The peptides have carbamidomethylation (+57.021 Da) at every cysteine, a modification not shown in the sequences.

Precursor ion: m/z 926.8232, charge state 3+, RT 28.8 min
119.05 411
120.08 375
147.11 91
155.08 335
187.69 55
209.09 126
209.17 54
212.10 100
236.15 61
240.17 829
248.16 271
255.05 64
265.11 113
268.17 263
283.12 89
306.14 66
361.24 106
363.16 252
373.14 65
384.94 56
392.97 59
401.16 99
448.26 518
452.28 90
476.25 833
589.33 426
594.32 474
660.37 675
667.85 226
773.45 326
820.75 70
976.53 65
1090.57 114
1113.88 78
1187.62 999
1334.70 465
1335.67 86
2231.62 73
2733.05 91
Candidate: [Gln->pyro-Glu]-QPPGILALLDEQSVFPNATDNTLITK
P(correct): 0.99
Alternative assignments: none
Mods: cyclisation to pyroglutamate on the N-terminus
Formula: C125H200N30O41
Calculated monoisotopic mass: 2777.4487 Da
Precursor error: -0.3 ppm
Bond coverage: 14 of 25
Neutral mass: 2777.448 Da
Assigned peaks: y11 1187.62, b5 476.25, b7 660.37, a5 448.26, y11²⁺ 594.32, y12 1334.70, b6 589.33, Imm-F 120.08, int. PG 155.08, b8 773.45, y2 248.16, int. PGI 268.17, b4 363.16, y12²⁺ 667.85, b2 209.09, y10 1090.57, y3 361.24, int. PN 212.10, y1 147.11, int. PGILA 452.28, b3 306.14, int. DEQ 373.14, y9 976.53

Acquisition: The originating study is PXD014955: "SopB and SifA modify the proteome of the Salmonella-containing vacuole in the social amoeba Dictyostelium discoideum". Organisms in this study: Dictyostelium discoideum and Salmonella enterica subsp. enterica serovar Typhimurium str. 14028S. The study asks how the Salmonella Typhimurium effectors SopB and SifA remodel the Salmonella-containing vacuole in the amoeba Dictyostelium discoideum. Fractions enriched in the vacuoles were isolated from amoebae infected with wild-type, sopB or sifA bacteria and analysed by gel-fractionated shotgun proteomics. Sample details: fraction: gel slice 4. Proteins were proteolysed with trypsin. Acquired on Q Exactive with HCD.